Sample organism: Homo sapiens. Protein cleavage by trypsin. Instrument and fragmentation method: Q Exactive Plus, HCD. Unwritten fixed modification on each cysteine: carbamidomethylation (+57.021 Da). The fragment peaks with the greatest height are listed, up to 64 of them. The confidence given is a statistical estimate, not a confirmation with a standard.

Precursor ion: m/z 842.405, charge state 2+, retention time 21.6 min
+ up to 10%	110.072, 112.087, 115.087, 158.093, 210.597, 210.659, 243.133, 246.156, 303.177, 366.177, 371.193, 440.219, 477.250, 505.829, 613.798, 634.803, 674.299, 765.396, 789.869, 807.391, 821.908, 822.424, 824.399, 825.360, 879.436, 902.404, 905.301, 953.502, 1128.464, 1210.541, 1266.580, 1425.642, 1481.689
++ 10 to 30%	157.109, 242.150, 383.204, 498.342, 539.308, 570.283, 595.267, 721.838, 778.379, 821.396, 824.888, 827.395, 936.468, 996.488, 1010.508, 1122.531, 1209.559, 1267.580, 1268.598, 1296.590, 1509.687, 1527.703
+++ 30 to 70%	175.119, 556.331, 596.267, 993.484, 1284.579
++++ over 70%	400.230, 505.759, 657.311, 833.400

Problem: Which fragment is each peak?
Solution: 175.119 y1 +R, 246.156 y2 +A, 303.177 y3 +G, 400.230 y4 +P, 556.331 y5 +R, 477.250 y10^2, 1010.508 y11 +G, 505.759 y11^2, 570.283 y12^2 +E, 613.798 y13^2 +S, 657.311 y14^2 +S, 721.838 y15^2 +E, 778.379 y16^2 +L, 242.150 b3 +AGL, 371.193 b4 +E, 674.299 b7 +SSE, 1284.579 b14, 1509.687 b17 +PGA, 157.109 y1-H2O, 158.093 y1-NH3, 383.204 y4-NH3, 539.308 y5-NH3, 765.396 y7-NH3, 822.424 y8-NH3, 879.436 y9-NH3, 936.468 y10-NH3, 993.484 y11-NH3, 1122.531 y12-NH3, 1209.559 y13-NH3, 1296.590 y14-NH3, 1425.642 y15-NH3, 440.219 b5-H2O, 1266.580 b14-H2O, 1481.689 a17, 833.400 prec-H2O^2, 243.133 internal LE, 112.087 imm R-NH3

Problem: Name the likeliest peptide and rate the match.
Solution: AGLESSEGGGGPERPGAR
Confidence: firm, 99%
Other contenders: none

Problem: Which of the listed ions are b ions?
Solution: b3, b4, b7, b14 and b17.

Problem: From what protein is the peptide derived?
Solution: Stearoyl-CoA desaturase 5 (SCD5, Q86SK9), residues 22 to 39.